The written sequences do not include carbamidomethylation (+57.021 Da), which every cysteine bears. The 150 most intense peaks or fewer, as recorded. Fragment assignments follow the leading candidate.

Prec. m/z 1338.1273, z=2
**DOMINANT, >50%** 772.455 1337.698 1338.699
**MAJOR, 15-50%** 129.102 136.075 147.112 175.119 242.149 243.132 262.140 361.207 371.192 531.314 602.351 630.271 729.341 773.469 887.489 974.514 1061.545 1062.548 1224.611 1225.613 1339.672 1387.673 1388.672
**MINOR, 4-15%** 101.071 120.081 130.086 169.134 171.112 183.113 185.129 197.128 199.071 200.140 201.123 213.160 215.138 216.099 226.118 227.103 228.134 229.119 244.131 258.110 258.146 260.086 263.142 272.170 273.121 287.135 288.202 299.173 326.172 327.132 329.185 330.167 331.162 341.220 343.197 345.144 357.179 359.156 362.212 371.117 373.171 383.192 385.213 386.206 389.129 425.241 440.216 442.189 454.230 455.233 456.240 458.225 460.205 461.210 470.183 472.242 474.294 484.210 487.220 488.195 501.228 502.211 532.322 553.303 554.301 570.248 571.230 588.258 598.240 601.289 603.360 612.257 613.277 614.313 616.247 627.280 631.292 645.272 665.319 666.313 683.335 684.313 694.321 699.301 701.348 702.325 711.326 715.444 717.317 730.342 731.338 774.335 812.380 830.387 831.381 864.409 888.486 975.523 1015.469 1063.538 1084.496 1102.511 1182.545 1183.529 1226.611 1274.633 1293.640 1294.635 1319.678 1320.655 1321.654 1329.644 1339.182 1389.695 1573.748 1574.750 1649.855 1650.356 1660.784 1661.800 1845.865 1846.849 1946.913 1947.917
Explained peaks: 772.455 is y8, 531.314 is y5, 361.207 is y3, 602.351 is y6, 1061.545 is y11, 262.140 is y2, 1224.611 is y12, 129.102 is y1-H2O, 242.149 is b3, 147.112 is y1, 1387.673 is y13, 974.514 is y10, 243.132 is int(IE), 887.489 is y9, 1062.548 is y11 13C, 1388.672 is y13 13C, 1225.613 is y12 13C, 630.271 is b7, 136.075 is imm. Y, 371.192 is b4, 729.341 is b8, 1660.784 is y15, 389.129 is int(ESGD), 1573.748 is y14, 612.257 is b7-H2O, 701.348 is a8, 343.197 is y3-H2O, 130.086 is y1-NH3, 830.387 is b9, 1661.800 is y15 13C, 711.326 is b8-H2O, 1845.865 is y17, 474.294 is y4, 532.322 is y5 13C, 888.486 is y9 13C, 1574.750 is y14 13C, 260.086 is int(SGD), 975.523 is y10 13C, 215.138 is int(IE-CO), 244.131 is y2-H2O, 458.225 is b5, 1946.913 is y18, 201.123 is int(VT), 171.112 is int(GL), 330.167 is int(IES), 327.132 is int(YY), 1226.611 is y12 13C2, 1947.917 is y18 13C, 362.212 is y3 13C, 287.135 is int(TGQ), 812.380 is b9-H2O, 299.173 is int(GLAG), 101.071 is a2, 359.156 is int(SGDV), 1015.469 is b11, 263.142 is y2 13C, 730.342 is b8 13C, 373.171 is int(GDVT), 185.129 is int(AI), 440.216 is b5-H2O, 216.099 is int(QS), 1084.496 is b12-H2O, 341.220 is int(AGIV), 357.179 is int(DGLA), 183.113 is int(VT-H2O), 731.338 is b8 13C2, 258.146 is int(VTG), 213.160 is int(IV), 273.121 is int(GQS)
Proposed sequence: GAIESGDVTGQSWYYSSDGLAGIVDK
Estimated confidence: 99%
Alternative assignments: none
Chemical formula: C117H175N29O43
Theoretical neutral mass: 2674.2399 Da
Precursor mass error: +0.1 ppm
Explained intensity: 57%
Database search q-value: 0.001
Observed mass: 2674.240 Da
Order not shown by the fragments: G1-I3, G6-D7, G10-Q11, G19-L20

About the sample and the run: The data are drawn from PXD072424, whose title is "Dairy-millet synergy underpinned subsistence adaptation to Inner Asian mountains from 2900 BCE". The sample: organism: Homo sapiens; material: dental calculus; extract: EDTA demineralization, FASP tryptic digest. Proteins were proteolysed with trypsin. Spectra were acquired on Q Exactive HF.